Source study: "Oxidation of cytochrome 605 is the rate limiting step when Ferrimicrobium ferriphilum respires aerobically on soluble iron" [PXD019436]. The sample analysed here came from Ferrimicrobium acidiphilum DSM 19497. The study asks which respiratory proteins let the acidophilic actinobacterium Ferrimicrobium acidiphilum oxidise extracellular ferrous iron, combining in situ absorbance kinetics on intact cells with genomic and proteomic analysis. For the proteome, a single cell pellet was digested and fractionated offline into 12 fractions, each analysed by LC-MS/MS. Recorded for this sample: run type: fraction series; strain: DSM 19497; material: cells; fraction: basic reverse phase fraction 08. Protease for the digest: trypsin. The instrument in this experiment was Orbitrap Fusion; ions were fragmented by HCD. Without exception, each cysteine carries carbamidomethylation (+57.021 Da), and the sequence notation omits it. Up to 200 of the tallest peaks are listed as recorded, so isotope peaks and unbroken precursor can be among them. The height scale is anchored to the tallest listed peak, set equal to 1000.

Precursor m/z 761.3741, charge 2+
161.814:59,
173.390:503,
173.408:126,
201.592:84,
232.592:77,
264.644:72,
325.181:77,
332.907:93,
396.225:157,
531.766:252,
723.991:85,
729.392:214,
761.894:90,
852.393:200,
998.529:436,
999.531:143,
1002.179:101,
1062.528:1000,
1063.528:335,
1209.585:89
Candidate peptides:
#1 LAAGM[+15.9949]PLQM[+15.9949]DSTVR (confidence 0.60)
Precursor neutral mass: 1520.734 Da
Annotation:
- b5-CH4SO, 396.225
- y9^2+, 531.766
- y7, 852.393
- y9-CH4SO, 998.529
- y9-CH4SO 13C, 999.531
- y9, 1062.528
- y9 13C, 1063.528